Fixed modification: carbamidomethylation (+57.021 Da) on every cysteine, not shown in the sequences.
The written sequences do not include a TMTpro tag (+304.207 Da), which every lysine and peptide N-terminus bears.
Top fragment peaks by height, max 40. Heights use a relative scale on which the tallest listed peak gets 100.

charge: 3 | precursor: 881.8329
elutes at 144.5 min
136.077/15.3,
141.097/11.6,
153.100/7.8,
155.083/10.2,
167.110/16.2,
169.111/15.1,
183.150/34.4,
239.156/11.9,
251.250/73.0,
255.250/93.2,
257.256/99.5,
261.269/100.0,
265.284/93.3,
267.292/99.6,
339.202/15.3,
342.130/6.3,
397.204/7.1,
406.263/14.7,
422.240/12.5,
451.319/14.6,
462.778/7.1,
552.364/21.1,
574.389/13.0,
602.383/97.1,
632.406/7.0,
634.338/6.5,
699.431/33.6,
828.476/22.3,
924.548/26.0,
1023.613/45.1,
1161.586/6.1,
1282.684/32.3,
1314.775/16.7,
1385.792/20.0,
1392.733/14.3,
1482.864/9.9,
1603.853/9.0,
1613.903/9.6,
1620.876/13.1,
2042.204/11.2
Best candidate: TPVPPAGVPLQPEDLEFTK - 0.99
Chemical formula: C110[13C]14H197N23[15N]4O35
Cleavages seen: 9 of 18
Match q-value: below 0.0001
From protein: Cytochrome b-c1 complex subunit 2, mitochondrial (LOC100750822, G3IGA2)
Organism: Cricetulus griseus
Peak identities:
451.319 y1+
552.364 y2+
828.476 y4+
1282.684 y8+
1620.876 y11+
406.263 b1+
602.383 b3+
699.431 b4+
924.548 b7+
1023.613 b8+
1392.733 y9-H2O+
1603.853 y11-NH3+
574.389 a3+
339.202 int. PLQ
342.130 int. PED
422.240 int. PPAGV

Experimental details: Sample source (organism): Cricetulus griseus. Experimental condition: run type: fraction series; strain: CHO-K1 GS; material: cells; extract: tryptic peptides, high pH reversed-phase fraction; fraction: fraction 3. The digesting enzyme was trypsin. Instrument for these spectra: timsTOF Pro.